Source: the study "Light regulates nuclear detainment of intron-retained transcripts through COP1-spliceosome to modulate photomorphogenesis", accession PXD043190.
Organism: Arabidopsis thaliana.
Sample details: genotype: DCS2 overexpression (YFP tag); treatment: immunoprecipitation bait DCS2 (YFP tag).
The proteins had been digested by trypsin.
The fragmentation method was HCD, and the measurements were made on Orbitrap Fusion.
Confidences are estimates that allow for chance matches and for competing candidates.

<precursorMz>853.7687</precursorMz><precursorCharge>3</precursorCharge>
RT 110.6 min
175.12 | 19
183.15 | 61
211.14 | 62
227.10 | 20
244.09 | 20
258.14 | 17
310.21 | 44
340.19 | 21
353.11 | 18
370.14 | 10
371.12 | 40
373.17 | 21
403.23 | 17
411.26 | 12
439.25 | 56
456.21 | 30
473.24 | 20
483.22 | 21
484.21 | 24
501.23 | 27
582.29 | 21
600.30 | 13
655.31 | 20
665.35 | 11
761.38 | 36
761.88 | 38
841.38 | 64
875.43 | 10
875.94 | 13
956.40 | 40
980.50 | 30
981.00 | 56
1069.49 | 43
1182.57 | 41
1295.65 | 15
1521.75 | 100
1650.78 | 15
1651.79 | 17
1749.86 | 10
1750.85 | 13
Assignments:
175.12 → y1
183.15 → PI-CO internal
211.14 → PI internal
227.10 → EP internal
244.09 → b2
258.14 → SGL internal
310.21 → LVP internal
340.19 → PEI internal
370.14 → b4-H2O
371.12 → b4-NH3
373.17 → DSGL internal
403.23 → y3
439.25 → PIVE internal
473.24 → a5
483.22 → b5-H2O
484.21 → b5-NH3
501.23 → b5
582.29 → b6-H2O
600.30 → b6
655.31 → y5
665.35 → PIVEPE internal
761.38 → y13^2
761.88 → y13^2+i
841.38 → y7
875.43 → y15^2
875.94 → y15^2+i
956.40 → y8
980.50 → y17^2
981.00 → y17^2+i
1069.49 → y9
1182.57 → y10
1295.65 → y11
1521.75 → y13
1650.78 → y14
1651.79 → y14+i
1749.86 → y15
1750.85 → y15+i
Match: QDSGLVPIVEPEILLDGEHDIDR - 0.99
Modified residues: none; Chemical formula: C111H179N29O40; Monoisotopic mass: 2558.2864 Da; Precursor error: -0.8 ppm; Explained intensity: 95%; Cleavages seen: 14 of 22; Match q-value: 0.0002; Observed mass: 2558.284 Da; Order taken from the database: Q1-D2, S3-L5, P7-I8, P11-E12, G17-E18, H19-D20, I21-D22